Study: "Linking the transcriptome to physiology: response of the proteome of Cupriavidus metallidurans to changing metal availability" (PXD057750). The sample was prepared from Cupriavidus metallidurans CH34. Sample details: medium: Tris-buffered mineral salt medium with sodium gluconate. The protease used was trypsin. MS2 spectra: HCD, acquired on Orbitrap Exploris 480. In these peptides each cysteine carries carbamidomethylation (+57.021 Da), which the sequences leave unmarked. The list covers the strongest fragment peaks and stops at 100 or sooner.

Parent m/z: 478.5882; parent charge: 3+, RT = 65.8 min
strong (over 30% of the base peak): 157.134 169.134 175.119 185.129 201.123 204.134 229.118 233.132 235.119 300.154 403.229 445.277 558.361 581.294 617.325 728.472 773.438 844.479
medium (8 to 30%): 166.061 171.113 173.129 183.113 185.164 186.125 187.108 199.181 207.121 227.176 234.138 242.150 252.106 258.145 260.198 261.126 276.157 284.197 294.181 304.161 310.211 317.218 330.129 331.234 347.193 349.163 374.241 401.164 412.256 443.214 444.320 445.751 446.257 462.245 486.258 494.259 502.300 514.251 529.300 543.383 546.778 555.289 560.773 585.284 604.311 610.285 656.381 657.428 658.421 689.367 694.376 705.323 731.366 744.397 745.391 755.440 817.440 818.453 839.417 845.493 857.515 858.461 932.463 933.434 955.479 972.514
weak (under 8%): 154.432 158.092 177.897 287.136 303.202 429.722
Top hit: GGLPHNLQDVVER, high
PTMs: none
Chemical formula: C61H100N20O20
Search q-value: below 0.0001
Organism: Cupriavidus metallidurans
Measured neutral mass: 1432.743 Da
Residues whose order the peaks leave open: G1-P4
Ions assigned: 175.119 (y1), 304.161 (y2), 403.229 (y3), 502.300 (y4), 617.325 (y5), 745.391 (y6), 858.461 (y7), 972.514 (y8), 555.289 (y9++), 462.245 (b5), 689.367 (b7), 817.440 (b8), 932.463 (b9), 158.092 (y1-NH3), 287.136 (y2-NH3), 955.479 (y8-NH3), 546.778 (y9-NH3++)
Likely co-fragmented peptide: VEAVLAGLGK, 2+, precursor 478.79. Ions: 204.134 (y2), 229.118 (b2), 300.154 (b3), 317.218 (y3), 374.241 (y4), 445.277 (y5), 558.361 (y6), 657.428 (y7), 728.472 (y8), 857.515 (y9)